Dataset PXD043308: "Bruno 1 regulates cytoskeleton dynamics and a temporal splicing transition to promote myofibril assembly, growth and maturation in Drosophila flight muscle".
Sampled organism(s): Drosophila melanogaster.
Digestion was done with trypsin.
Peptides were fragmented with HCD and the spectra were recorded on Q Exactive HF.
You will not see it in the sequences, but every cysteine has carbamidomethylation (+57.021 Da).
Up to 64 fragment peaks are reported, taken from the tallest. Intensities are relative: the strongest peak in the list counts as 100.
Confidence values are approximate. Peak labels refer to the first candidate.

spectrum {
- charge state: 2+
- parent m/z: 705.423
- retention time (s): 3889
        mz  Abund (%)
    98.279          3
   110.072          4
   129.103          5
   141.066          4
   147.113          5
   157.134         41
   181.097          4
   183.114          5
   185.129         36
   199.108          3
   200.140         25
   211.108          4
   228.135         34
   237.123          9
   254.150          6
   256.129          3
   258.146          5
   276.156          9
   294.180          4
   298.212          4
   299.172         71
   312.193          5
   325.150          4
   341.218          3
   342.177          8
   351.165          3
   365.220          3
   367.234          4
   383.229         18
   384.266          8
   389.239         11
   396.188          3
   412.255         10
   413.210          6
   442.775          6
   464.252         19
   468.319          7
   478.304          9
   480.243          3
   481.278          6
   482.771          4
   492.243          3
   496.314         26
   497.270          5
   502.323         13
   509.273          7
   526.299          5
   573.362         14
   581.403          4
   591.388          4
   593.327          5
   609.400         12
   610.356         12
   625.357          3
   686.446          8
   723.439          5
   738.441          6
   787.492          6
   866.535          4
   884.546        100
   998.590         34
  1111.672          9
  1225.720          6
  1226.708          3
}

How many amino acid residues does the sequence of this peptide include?
The peptide is 13 residues long.

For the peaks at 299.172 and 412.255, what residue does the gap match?
The two peaks differ by 113.083; this matches leucine or isoleucine (L/I), residue mass 113.084.

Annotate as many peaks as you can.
{"y(1)-H2O": 129.103, "y(1)": 147.113, "a(2)": 157.134, "internal PT-H2O": 181.097, "b(2)": 185.129, "internal PT": 199.108, "internal LN-CO": 200.140, "internal LN": 228.135, "y(2)-H2O": 258.146, "y(2)": 276.156, "internal PTL-H2O": 294.180, "internal LAL": 298.212, "b(3)": 299.172, "internal PTL": 312.193, "internal LNL": 341.218, "internal NLN": 342.177, "internal PTLA": 383.229, "y(3)": 389.239, "b(4)": 412.255, "y(8)++": 442.775, "internal PTLAL": 496.314, "y(4)": 502.323, "b(5)-NH3": 509.273, "b(5)": 526.299, "y(5)": 573.362, "internal PTLALI": 609.400, "y(6)": 686.446, "y(7)": 787.492, "y(8)-H2O": 866.535, "y(8)": 884.546, "y(9)": 998.590, "y(10)": 1111.672, "y(11)": 1225.720}

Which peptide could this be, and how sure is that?
ALNLNPTLALIEK - 0.99

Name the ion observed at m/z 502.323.
m/z 502.323 is assigned as y(4), that is, the last 4 residues (LIEK), charge 1+.

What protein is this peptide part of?
Myosin light chain alkali (Mlc1, P06742), residues 37 to 49 (not unique: other genes encoding it, 2).